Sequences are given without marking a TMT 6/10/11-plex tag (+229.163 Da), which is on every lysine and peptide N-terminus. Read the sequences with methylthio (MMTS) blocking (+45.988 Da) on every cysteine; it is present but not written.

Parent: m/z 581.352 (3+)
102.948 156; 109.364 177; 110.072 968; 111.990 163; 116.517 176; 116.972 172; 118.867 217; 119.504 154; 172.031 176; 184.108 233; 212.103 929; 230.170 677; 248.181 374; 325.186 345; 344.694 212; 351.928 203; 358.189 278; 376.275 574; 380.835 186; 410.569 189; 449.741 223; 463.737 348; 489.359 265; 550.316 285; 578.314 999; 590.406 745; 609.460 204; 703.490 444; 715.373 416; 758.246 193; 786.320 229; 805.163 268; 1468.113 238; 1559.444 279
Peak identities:
  110.07 imm H
  184.11 internal PN-CO
  212.10 internal PN
  230.17 intact tag
  325.19 internal PNI
  358.19 b4++
  376.28 y1
  463.74 b6++
  489.36 y2
  550.32 a3
  578.31 b3
  590.41 y3
  703.49 y4
  715.37 b4
Best hit: YGQHPNIITLK
Certainty: 0.99
Lower-ranked matches: nothing close
Monoisotopic mass: 1741.0292 Da; Share of listed intensity explained: 64%; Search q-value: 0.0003; Precursor neutral mass: 1741.034 Da

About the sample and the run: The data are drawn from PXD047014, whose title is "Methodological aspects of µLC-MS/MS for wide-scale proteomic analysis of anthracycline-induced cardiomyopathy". The analysed material came from Oryctolagus cuniculus. Sample details: strain: New Zealand White; material: left ventricular myocardium; tmt channels: daunorubicin-treated and saline control, 3 animals each. Proteolytic enzyme: trypsin. Peptides were fragmented with HCD and the spectra were recorded on Q Exactive.